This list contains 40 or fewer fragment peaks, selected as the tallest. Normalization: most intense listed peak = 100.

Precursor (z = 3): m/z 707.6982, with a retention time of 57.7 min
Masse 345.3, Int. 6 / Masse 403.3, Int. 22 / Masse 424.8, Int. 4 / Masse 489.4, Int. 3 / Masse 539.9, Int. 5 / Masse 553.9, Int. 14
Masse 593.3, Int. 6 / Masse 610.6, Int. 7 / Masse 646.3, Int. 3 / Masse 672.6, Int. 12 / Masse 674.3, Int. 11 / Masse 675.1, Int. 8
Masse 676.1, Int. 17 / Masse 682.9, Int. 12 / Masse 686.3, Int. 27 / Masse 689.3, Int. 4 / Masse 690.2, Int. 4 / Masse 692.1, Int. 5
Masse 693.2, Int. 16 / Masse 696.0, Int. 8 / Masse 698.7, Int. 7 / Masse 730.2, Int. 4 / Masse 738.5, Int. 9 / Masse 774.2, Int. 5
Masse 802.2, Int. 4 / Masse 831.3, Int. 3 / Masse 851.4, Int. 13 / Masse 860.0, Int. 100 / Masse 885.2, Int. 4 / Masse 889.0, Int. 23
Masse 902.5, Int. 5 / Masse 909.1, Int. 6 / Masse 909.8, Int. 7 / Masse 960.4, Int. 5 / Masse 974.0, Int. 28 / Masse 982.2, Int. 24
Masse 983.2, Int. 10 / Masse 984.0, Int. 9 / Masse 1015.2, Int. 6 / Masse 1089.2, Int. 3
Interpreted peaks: y3 +VER 403.3, y5 +QD 646.3, y7 +QQ 902.5, y14++ 889.0, b1 +[TMT6plex]-D 345.3, b3 +FT 593.3, b5++ +VR 424.8, b6++ +E 489.4, b7++ +E 553.9, b8++ +L 610.6, b10++ +QQ 738.5, b12++ +QD 860.0, b13++ +V 909.8, b14++ +E 974.0, b6-NH3 960.4, b9++ or b4-H2O 674.3, b12-H2O++ or b12-NH3++ 851.4
Putative peptide: [TMT6plex]-DFTVREELQQQDVER
Assignment confidence: confident
Calculated mass: 2120.0701 Da
Error: +1.3 ppm
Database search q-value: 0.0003
Protein's organism: Homo sapiens

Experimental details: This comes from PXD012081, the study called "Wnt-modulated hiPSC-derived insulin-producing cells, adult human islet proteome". Organism: Homo sapiens. Recorded for this sample: run type: fraction series; material: hiPSC-derived pancreatic endocrine cells and adult pancreatic islets (mixed in TMT pool); extract: basic pH reversed-phase peptide fraction. Proteins were cut into peptides with trypsin. Acquisition: CID on Orbitrap Fusion. Low-resolution MS/MS; allow 0.5 m/z on fragment masses.